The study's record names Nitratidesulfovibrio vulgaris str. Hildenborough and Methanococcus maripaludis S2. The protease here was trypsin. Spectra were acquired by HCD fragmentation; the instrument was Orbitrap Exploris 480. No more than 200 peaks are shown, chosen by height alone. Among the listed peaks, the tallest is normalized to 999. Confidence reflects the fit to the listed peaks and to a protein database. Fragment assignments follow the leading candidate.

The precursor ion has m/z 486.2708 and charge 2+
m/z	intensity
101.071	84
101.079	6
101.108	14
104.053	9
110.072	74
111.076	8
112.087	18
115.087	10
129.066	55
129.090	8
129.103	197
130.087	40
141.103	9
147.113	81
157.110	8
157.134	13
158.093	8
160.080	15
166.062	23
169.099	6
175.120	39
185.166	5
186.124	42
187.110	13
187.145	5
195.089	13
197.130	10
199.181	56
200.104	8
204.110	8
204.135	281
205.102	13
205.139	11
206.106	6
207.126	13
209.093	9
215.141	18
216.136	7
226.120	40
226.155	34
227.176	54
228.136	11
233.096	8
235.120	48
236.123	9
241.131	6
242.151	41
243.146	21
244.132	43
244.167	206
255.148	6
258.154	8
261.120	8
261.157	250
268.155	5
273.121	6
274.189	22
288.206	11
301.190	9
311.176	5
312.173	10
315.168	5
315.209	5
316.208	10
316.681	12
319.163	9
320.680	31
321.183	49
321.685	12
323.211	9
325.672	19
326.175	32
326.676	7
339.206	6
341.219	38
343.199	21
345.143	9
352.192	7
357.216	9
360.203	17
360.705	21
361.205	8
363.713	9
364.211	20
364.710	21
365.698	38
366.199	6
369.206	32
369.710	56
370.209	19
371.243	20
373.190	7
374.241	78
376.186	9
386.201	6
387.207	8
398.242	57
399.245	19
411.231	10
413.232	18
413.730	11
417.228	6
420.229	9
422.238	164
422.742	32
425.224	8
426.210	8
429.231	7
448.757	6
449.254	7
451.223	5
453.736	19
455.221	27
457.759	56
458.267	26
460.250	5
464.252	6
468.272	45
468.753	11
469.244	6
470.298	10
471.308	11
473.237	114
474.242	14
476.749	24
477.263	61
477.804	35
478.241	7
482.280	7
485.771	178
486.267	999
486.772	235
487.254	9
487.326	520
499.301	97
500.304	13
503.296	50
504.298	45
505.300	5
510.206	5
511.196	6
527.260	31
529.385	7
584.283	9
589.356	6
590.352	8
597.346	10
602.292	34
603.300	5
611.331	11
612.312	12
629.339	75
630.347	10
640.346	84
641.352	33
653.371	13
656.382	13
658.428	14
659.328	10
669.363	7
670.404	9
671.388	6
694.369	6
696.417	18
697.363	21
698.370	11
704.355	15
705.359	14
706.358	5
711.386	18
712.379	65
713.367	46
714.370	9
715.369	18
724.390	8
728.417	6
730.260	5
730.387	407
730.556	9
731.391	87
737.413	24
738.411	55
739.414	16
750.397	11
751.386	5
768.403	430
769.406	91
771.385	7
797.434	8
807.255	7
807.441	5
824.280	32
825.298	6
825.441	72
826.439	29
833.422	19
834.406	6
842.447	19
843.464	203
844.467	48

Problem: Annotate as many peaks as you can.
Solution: a2 at 101.071 | immonium K at 101.108 | immonium R-17 at 112.087 | b2 at 129.066 | y1-18 at 129.103 | y1-17 at 130.087 | y1 at 147.113 | y2-18 at 186.124 | y2-17 at 187.110 | internal IT-28 at 187.145 | internal IT-18 at 197.130 | y2 at 204.135 | y2 isotope at 205.139 | internal IT at 215.141 | b3 at 242.151 | y3 at 319.163 | b4 at 343.199 | y7^2+ at 365.698 | y7^2+ isotope at 366.199 | internal ITR at 371.243 | y4 at 376.186 | y8-18^2+ at 413.232 | y8-18^2+ isotope at 413.730 | y8^2+ at 422.238 | y8^2+ isotope at 422.742 | internal RPGD at 426.210 | y9-18^2+ at 448.757 | y9-18^2+ isotope at 449.254 | y9^2+ at 457.759 | a5 at 471.308 | y5 at 473.237 | y5 isotope at 474.242 | precursor-18^2+ at 477.263 | precursor^2+ at 486.267 | precursor^2+ isotope at 486.772 | b5 at 499.301 | b5 isotope at 500.304 | y6-18 at 611.331 | y6-17 at 612.312 | y6 at 629.339 | y6 isotope at 630.347 | b7 at 653.371 | y7-18 at 712.379 | y7-17 at 713.367 | y7-17 isotope at 714.370 | y7 at 730.387 | y7 isotope at 731.391 | b8-18 at 750.397 | b8 at 768.403 | b8 isotope at 769.406 | y8 at 843.464 | y8 isotope at 844.467

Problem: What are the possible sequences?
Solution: GAITRPGDGK
Match confidence: 99%

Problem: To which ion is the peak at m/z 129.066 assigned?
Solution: m/z 129.066 represents b2, namely the first 2 residues (GA), charge 1+.

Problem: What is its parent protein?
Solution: Heterodisulfide reductase, putative (DVU_0848, Q72DT1, Nitratidesulfovibrio vulgaris), residues 224 to 233.

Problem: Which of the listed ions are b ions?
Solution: b2, b3, b4, b5, b7 and b8.